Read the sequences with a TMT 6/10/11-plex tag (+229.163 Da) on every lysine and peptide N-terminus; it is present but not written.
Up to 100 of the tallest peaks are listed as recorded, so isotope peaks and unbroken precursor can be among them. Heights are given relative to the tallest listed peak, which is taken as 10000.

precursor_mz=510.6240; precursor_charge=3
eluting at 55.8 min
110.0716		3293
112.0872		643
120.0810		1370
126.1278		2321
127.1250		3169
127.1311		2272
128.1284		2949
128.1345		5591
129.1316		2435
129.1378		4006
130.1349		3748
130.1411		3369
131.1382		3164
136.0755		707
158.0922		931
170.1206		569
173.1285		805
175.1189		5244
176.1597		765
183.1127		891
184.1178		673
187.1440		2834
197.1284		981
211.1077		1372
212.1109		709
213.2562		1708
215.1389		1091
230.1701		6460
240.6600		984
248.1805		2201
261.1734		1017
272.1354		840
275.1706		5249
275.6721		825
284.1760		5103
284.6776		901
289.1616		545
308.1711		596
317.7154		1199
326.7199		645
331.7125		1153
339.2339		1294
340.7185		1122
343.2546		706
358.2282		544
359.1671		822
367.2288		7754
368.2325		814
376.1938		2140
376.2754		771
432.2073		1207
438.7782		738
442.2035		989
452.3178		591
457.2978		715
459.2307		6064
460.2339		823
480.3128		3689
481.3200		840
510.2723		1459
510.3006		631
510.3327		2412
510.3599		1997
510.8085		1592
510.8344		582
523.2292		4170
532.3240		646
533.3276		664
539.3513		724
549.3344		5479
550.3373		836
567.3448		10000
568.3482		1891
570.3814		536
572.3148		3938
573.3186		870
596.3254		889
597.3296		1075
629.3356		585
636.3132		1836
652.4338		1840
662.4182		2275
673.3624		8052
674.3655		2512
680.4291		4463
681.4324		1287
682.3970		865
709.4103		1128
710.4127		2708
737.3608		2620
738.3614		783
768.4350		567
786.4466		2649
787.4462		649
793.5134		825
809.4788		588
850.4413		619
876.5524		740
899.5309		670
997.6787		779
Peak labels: 110.0716 H immonium; 112.0872 R-NH3 immonium; 126.1278 reporter; 127.1250 reporter; 127.1311 reporter; 128.1284 reporter; 128.1345 reporter; 129.1316 reporter; 129.1378 reporter; 130.1349 reporter; 130.1411 reporter; 131.1382 reporter; 158.0922 y1-NH3; 175.1189 y1; 187.1440 LT-CO internal; 197.1284 LT-H2O internal; 215.1389 LT internal; 230.1701 intact tag; 240.6600 b2(2+); 272.1354 y2-NH3; 275.1706 b3-H2O(2+); 275.6721 b3-H2O(2+) isotope; 284.1760 b3(2+); 284.6776 b3(2+) isotope; 289.1616 y2; 331.7125 b4-H2O(2+); 339.2339 a1; 340.7185 b4(2+); 359.1671 y3-NH3; 367.2288 b1; 368.2325 b1 isotope; 376.1938 y3; 438.7782 b6-H2O(2+); 452.3178 a2; 459.2307 y4-CH4SO; 460.2339 y4-CH4SO isotope; 480.3128 b2; 481.3200 b2 isotope; 523.2292 y4; 539.3513 a3; 549.3344 b3-H2O; 550.3373 b3-H2O isotope; 567.3448 b3; 568.3482 b3 isotope; 572.3148 y5-CH4SO; 573.3186 y5-CH4SO isotope; 636.3132 y5; 652.4338 a4; 662.4182 b4-H2O; 673.3624 y6-CH4SO; 674.3655 y6-CH4SO isotope; 680.4291 b4; 681.4324 b4 isotope; 737.3608 y6; 738.3614 y6 isotope; 786.4466 y7-CH4SO; 787.4462 y7-CH4SO isotope; 793.5134 b5; 850.4413 y7; 876.5524 b6-H2O; 899.5309 y8-CH4SO
Top hit: HLSLLTIM[Oxidation]SNR
How sure: 99%
Other candidates: nothing close
Molecular formula: C63[13C]4H117N18[15N]O19S
Error: -6.3 ppm
Share of listed intensity explained: 80%
Bond coverage: 10 of 10
Observed mass: 1528.850 Da

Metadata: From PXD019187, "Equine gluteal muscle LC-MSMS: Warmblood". The sample originates from Equus caballus. Recorded for this sample: strain: Warmblood; material: gluteus medius muscle; mixed groups: myofibrillar myopathy and control horses in one TMT10 set; extract: RIPA buffer protein extract, tryptic peptides. Proteins were cut into peptides with trypsin. MS instrument: Q Exactive HF.